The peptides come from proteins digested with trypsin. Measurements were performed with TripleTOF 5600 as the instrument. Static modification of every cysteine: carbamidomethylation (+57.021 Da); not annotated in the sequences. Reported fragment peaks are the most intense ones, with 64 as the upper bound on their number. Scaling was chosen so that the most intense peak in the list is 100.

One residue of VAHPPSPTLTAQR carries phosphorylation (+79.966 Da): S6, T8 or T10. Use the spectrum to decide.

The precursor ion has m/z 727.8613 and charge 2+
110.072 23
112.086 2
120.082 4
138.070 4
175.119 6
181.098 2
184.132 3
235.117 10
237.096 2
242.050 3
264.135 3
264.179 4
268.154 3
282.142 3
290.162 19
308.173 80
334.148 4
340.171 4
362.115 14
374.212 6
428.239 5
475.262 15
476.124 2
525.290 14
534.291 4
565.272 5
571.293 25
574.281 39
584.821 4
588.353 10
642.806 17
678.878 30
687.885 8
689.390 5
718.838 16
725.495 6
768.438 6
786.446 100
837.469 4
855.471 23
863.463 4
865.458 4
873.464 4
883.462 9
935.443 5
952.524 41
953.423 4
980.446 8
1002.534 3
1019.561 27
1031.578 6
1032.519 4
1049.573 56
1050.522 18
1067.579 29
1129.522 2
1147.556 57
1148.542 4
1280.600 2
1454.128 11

Assigned site S6: VAHPPS[+79.9663]PTLTAQR. The evidence from y6 at 689.390 and y7 at 786.446 fits S6 and not T8. The assignment to S6 agrees with y4 at 475.262, y5 at 588.353 and y7 at 786.446, while the assignment to T10 does not.

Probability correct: 0.99
Interpreted peaks: {"Imm-H": 110.072, "Imm-R-NH3": 112.086, "y1": 175.119, "internal HP": 235.117, "b3-H2O": 290.162, "b3": 308.173, "y3": 374.212, "y8-H3PO4++": 428.239, "y4": 475.262, "y10-H3PO4++": 525.290, "y10-H2O++": 565.272, "b6-H3PO4": 571.293, "y10++": 574.281, "y5": 588.353, "y11++": 642.806, "precursor-H3PO4++": 678.878, "y6": 689.390, "y7-H2O": 768.438, "y7": 786.446, "y8-H3PO4": 855.471, "y8-H2O": 935.443, "y9-H3PO4": 952.524, "b9": 980.446, "y10-H3PO4": 1049.573, "y10-H2O": 1129.522, "y10": 1147.556, "b12": 1280.600}